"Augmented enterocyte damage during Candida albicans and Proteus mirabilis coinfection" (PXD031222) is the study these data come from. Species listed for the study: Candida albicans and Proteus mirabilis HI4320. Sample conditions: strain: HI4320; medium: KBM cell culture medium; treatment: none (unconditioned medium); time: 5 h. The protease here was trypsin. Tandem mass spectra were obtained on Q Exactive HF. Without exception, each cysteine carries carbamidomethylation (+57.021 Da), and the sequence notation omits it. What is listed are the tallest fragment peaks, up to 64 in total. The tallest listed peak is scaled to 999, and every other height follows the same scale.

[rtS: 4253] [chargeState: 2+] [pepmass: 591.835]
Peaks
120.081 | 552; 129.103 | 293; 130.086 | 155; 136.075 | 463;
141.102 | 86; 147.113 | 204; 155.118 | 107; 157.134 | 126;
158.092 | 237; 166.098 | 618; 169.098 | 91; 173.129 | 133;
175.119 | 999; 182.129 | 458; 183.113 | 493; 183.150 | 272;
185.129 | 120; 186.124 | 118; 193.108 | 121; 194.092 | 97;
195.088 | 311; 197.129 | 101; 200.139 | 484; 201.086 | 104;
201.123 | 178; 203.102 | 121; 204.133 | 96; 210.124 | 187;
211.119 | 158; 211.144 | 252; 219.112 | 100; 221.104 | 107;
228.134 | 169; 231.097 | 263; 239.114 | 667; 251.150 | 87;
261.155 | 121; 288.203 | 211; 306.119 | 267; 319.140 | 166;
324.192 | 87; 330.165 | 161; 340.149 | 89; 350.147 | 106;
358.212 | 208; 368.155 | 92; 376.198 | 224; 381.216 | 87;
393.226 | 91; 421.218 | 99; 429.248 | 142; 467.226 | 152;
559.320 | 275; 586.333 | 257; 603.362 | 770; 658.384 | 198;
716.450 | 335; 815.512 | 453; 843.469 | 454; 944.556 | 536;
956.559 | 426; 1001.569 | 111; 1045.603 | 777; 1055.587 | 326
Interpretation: HTEVLPLFAR [99%]
Modifications: none
From protein: RNA helicase (hrpA, B4ETS2)
Location: 313-322
Measured neutral mass: 1181.655 Da
Order not fixed by the main ion series: P6-L7, F8-A9
Assigned peaks:
| m/z | ion |
|---|---|
| 120.081 | Imm-F |
| 158.092 | y1-NH3 |
| 175.119 | y1 |
| 211.119 | a2 |
| 221.104 | b2-H2O |
| 239.114 | b2 |
| 330.165 | internal-TEV |
| 350.147 | b3-H2O |
| 358.212 | internal-PLF |
| 368.155 | b3 |
| 376.198 | y3-NH3 |
| 393.226 | y3 |
| 429.248 | internal-PLFA |
| 467.226 | b4 |
| 586.333 | y5-NH3 |
| 603.362 | y5 |
| 716.450 | y6 |
| 815.512 | y7 |
| 944.556 | y8 |
| 1045.603 | y9 |